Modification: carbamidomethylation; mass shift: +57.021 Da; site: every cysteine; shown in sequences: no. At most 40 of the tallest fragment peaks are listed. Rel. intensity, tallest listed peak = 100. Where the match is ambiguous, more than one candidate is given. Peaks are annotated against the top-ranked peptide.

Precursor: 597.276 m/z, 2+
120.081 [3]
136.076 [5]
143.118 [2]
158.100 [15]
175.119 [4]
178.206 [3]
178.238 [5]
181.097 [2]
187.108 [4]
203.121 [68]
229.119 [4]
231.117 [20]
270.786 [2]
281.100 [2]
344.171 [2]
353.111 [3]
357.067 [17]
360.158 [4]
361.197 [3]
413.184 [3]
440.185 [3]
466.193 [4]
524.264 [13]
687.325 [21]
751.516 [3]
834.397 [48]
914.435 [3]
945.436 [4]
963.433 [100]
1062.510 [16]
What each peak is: {"y1 +R": 175.119, "y2 +W": 361.197, "y3 +Y": 524.264, "y4 +Y": 687.325, "y4^2": 344.171, "y5 +F": 834.397, "y6 +E": 963.433, "y7 +V": 1062.510, "b2 +MV": 231.117, "b3 +E": 360.158, "y6-18": 945.436, "a2": 203.121, "internal VE": 229.119, "internal EFY": 440.185, "imm. F": 120.081, "imm. Y": 136.076}
ID: MVEFYYWR
Probability: 99%
Theoretical neutral mass: 1192.5376 Da
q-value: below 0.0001
Stretches of unproven order: none

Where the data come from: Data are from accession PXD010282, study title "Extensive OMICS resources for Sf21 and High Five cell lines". The study's record names Spodoptera frugiperda and Trichoplusia ni. Sample conditions: strain: High Five; material: cells; extract: tryptic peptides, high pH reversed-phase prefractionated; method: MaxQuant Andromeda peak list, HCD FTMS. Proteins were subjected to digestion with trypsin. These are deconvoluted peaks, so an ion of higher charge, the precursor included, can appear at its 1+ m/z.